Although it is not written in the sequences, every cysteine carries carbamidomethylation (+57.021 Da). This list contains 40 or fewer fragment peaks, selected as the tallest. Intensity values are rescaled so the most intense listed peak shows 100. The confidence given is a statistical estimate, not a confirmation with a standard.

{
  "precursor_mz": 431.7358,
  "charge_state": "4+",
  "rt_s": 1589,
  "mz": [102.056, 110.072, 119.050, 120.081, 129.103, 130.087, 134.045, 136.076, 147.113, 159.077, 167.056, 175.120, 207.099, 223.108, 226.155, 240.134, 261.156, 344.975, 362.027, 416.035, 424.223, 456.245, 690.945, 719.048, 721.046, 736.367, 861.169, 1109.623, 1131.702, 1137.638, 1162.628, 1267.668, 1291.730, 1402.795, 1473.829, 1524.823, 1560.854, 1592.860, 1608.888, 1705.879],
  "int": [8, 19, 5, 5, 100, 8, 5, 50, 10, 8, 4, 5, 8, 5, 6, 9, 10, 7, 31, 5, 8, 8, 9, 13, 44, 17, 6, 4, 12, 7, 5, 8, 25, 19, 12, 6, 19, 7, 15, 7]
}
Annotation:
147.113 y1
1402.795 y12
1473.829 y13
1560.854 y14
129.103 y1-H2O
130.087 y1-NH3
424.223 b8-H2O++
223.108 a2
456.245 internal LDQV
102.056 Imm-E
136.076 Imm-Y
Possible identities:
1. YSAASKEKKLDQVEK (good)
PTMs: none; Monoisotopic mass: 1722.9152 Da; Precursor mass error: -0.6 ppm; Share of listed intensity explained: 44%; Bonds covered: 4 of 14; Taxon: Mus musculus

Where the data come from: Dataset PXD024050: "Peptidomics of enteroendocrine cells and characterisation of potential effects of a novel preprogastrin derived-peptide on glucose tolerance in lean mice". organism=Mus musculus. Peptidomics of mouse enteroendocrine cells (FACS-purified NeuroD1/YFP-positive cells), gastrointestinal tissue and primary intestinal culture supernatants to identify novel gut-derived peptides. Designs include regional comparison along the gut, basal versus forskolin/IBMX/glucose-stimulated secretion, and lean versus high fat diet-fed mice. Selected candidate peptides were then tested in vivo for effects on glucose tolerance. FACS-sorted cells or tissue homogenised in 6 M guanidine HCl, 80% acetonitrile precipitation, HLB µElution SPE, reduction and alkylation; nano-flow LC-MS/MS on Q Exactive Plus, data-dependent acquisition, PEAKS identification. No digest: the peptides were measured without adding a protease.